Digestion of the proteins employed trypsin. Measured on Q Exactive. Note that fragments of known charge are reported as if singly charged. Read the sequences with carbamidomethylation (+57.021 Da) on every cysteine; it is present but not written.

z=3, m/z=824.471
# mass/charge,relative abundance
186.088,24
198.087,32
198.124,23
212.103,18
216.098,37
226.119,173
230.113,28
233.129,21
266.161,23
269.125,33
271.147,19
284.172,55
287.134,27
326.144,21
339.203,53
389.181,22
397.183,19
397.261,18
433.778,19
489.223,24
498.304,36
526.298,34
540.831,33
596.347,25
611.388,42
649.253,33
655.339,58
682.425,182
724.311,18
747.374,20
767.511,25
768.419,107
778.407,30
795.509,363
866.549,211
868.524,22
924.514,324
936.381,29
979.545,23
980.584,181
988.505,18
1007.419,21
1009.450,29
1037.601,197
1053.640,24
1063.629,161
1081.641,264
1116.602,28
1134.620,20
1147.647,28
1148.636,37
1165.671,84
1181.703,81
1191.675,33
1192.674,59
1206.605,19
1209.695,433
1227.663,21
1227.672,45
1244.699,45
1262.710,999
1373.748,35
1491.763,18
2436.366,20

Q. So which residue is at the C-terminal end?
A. K, lysine.

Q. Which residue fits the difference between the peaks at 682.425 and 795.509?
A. The gap is 113.084, which matches leucine or isoleucine (L/I), residue mass 113.084.

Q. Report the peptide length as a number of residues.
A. 22 residues.

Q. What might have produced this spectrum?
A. IRLDLAIANTQPQIGVLEELHK
Match confidence: confident

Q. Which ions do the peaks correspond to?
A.
m/z 284.172: y2 +HK
m/z 526.298: y4 +EL
m/z 655.339: y5 +E
m/z 768.419: y6 +L
m/z 924.514: y8 +GV
m/z 1037.601: y9 +I
m/z 1262.710: y11 +PQ
m/z 498.304: b4
m/z 611.388: b5 +L
m/z 682.425: b6 +A
m/z 795.509: b7 +I
m/z 866.549: b8 +A
m/z 433.778: b8(2+)
m/z 980.584: b9 +N
m/z 1081.641: b10 +T
m/z 1209.695: b11 +Q
m/z 266.161: y2-H2O
m/z 1147.647: y10-H2O
m/z 1148.636: y10-NH3
m/z 1244.699: y11-H2O
m/z 1373.748: y12-NH3
m/z 1063.629: b10-H2O
m/z 1191.675: b11-H2O
m/z 1192.674: b11-NH3
m/z 596.347: b11-H2O(2+)
m/z 767.511: a7
m/z 1053.640: a10
m/z 1181.703: a11
m/z 186.088: AN internal
m/z 198.087: NT-H2O internal
m/z 198.124: QP-CO internal
m/z 212.103: TQ-H2O internal
m/z 216.098: NT internal
m/z 226.119: QP internal
m/z 230.113: TQ internal
m/z 269.125: ANT-H2O internal
m/z 287.134: ANT internal
m/z 339.203: PQI internal

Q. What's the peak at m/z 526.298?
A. The ion observed at m/z 526.298 is y4. It represents the last 4 residues (ELHK), charge 1+.

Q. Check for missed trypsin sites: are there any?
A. Yes: after R2 (1 in all).

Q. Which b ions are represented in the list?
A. b4, b5, b6, b7, b8, b9, b10 and b11.

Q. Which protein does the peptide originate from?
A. Uncharacterized protein (NEMVEDRAFT_v1g243534, A7S8C3), residues 172 to 193.